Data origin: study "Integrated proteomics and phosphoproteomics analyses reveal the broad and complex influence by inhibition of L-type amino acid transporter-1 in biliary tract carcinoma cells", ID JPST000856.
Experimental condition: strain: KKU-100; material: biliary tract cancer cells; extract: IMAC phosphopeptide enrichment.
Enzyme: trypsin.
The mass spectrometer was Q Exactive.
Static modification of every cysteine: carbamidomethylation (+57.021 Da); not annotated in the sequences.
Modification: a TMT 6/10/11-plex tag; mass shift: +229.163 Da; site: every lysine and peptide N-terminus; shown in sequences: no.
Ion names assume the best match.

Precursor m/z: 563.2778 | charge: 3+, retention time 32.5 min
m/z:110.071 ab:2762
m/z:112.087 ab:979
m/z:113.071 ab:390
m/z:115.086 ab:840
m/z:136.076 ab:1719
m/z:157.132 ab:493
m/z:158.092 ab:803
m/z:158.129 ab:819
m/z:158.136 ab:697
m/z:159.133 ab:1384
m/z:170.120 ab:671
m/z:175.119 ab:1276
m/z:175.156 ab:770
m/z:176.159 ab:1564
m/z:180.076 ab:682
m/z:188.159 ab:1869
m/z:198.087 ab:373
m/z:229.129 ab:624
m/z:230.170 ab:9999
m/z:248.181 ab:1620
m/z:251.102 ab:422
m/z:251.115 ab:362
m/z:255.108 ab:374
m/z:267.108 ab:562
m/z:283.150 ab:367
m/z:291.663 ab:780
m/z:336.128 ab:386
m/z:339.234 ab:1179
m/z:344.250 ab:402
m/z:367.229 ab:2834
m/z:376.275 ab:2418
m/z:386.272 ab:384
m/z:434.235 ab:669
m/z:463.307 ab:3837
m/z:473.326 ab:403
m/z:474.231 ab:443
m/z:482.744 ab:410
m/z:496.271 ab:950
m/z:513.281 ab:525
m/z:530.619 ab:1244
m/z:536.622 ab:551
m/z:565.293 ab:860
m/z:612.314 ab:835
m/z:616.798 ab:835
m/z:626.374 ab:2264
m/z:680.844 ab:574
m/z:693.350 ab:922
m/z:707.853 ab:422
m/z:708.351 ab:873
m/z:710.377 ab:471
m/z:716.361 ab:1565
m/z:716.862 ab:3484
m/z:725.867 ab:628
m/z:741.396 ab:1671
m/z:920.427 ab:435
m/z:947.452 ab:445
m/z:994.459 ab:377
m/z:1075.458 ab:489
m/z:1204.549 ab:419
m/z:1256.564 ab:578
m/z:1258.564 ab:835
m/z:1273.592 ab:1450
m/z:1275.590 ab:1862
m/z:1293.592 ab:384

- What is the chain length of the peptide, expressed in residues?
  The peptide is 9 residues long.

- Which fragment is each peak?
  376.275 y1 | 463.307 y2 | 626.374 y3 | 741.396 y4 | 513.281 y6++ | 367.229 b1 | 496.271 b2 | 612.314 y8-H3PO4++ | 565.293 b3-H3PO4 | 283.150 b3-H3PO4++ | 693.350 b4-H3PO4 | 482.744 b6-H3PO4++ | 339.234 a1 | 530.619 precursor-H3PO4+++ | 110.071 Imm-H | 112.087 Imm-R-NH3 | 136.076 Imm-Y | 230.170 tag ion

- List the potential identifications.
  HES[Phospho]QRDYSK
Chance of being right: 0.99
Other possibilities: -

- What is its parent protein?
  Src substrate cortactin (CTTN, Q14247), residues 185 to 193.